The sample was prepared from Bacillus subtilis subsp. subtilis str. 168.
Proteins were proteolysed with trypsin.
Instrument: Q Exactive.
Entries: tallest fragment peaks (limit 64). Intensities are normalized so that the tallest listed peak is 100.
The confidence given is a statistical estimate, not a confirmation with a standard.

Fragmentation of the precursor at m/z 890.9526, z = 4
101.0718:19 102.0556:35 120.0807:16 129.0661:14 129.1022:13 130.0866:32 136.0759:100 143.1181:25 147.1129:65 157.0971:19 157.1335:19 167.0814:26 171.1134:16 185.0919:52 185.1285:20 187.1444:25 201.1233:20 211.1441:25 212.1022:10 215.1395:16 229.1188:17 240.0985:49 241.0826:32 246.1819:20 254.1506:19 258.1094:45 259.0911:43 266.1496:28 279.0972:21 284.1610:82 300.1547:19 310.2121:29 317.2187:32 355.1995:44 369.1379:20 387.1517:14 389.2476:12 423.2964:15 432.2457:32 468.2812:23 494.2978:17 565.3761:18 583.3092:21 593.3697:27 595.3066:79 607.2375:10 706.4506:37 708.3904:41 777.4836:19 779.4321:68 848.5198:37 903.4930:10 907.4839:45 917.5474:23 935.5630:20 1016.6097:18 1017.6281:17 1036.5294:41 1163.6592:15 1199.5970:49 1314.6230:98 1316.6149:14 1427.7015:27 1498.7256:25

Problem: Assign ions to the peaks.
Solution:
136.0759: imm(Y)
1314.6230: y11+
284.1610: b3+
595.3066: y5+
779.4321: y7+
147.1129: y1+
185.0919: b2+
240.0985: int(EQ-H2O)
1199.5970: y10+
907.4839: y8+
258.1094: int(EQ)
355.1995: int(PSVA)
259.0911: int(EE)
708.3904: y6+
1036.5294: y9+
706.4506: b7+
848.5198: b9+
102.0556: imm(E)
317.2187: y3+
432.2457: y4+
130.0866: y1-NH3+
241.0826: int(EE-H2O)
310.2121: int(VPI)
266.1496: b3-H2O+
1427.7015: y12+
593.3697: b6+
167.0814: b2-H2O+
143.1181: int(VA-CO)
1498.7256: y13+
211.1441: int(PI)
468.2812: int(PSVAI)
917.5474: b10-H2O+
279.0972: int(DY)
583.3092: int(PSVAID)
185.1285: int(LA)
369.1379: int(EEQ-H2O)
246.1819: y2+
201.1233: int(VE-CO)
935.5630: b10+
101.0718: imm(Q)
300.1547: int(AID)
157.1335: int(LA-CO)
777.4836: b8+
157.0971: a2+
1016.6097: b11-H2O+
229.1188: int(VE)
494.2978: b5+
171.1134: int(VA)
423.2964: int(PIVL)
1163.6592: b12+
387.1517: int(EEQ)
129.1022: y1-H2O+

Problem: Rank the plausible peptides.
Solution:
  SPVPIVLAASVEEQEETPSVAIDYEQAIYDAVK (99%)

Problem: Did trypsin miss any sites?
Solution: No missed cleavages.

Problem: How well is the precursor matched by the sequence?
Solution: A theoretical m/z of 890.9528 puts the error at -0.2 ppm.

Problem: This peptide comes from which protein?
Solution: Catabolite control protein A (ccpA, P25144), residues 139 to 171.